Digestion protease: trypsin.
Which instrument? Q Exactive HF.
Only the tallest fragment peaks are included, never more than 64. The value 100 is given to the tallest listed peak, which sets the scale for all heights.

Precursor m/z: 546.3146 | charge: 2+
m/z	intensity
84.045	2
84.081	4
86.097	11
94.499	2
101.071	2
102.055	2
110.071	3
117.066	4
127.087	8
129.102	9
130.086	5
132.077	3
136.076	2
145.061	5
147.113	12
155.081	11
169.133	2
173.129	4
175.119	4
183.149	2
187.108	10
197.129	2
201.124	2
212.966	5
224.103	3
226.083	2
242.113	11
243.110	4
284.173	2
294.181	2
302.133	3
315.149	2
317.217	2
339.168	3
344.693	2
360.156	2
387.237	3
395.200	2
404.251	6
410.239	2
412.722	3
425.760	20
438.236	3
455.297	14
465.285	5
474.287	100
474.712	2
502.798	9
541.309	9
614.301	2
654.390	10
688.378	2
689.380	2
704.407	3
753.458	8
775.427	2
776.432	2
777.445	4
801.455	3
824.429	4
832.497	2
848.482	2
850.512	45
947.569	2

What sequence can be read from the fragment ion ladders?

The neutral mass is 1090.615 Da for the 2+ precursor at m/z 546.3146.

For the y series, read from the C-terminus and start from water plus a proton (19.018):
y1 147.113: +128.095 = K
y3 317.217: +170.104 = a gap consistent with A + V, or G + L/I
y4 404.251: +87.034 = S
y5 541.309: +137.058 = H
y6 654.390: +113.081 = L/I
y7 753.458: +99.068 = V
y8 850.512: +97.054 = P
y9 947.569: +97.057 = P
The whole peptide (MH+) lies 144.05 above the last y ion, matching a gap consistent with G + S

b ladder from the N-terminus, baseline proton = 1.007:
b2 145.061: +144.054 = a gap consistent with G + S
b3 242.113: +97.052 = P
b4 339.168: +97.055 = P
b5 438.236: +99.068 = V
b7 688.378: +250.142 = a gap consistent with H + L/I

These singly charged ions give only part of the sequence: {144.054}PPVLHS{170.104}K. Mass does not tell L from I, so L stands for either.

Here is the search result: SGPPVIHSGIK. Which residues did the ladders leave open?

SG accounts for the 144.054 gap (calc. 144.053).
GI accounts for the 170.104 gap (calc. 170.106).
The whole peptide comes to 1090.613 Da, against 1090.615 measured.

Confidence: confident
Ion assignments: y9^2 (474.29), y8 (850.51), y8^2 (425.76), y1 (147.11), int GP (155.08), imm. L/I (86.10), b3 (242.11), y6 (654.39), y5 (541.31), y10^2 (502.80), y1-H2O (129.10), y7 (753.46), int GP-CO (127.09), y4 (404.25), y1-NH3 (130.09), y9-H2O^2 (465.29), b2 (145.06), imm. K-NH3 (84.08), a2 (117.07), imm. H (110.07), b3-H2O (224.10), b5 (438.24), b4 (339.17), int PV (197.13), y9 (947.57), a5 (410.24), int PPV (294.18), y3 (317.22), b7 (688.38), int IHSG (395.20), b7^2 (344.69), y8-H2O (832.50), int PV-CO (169.13)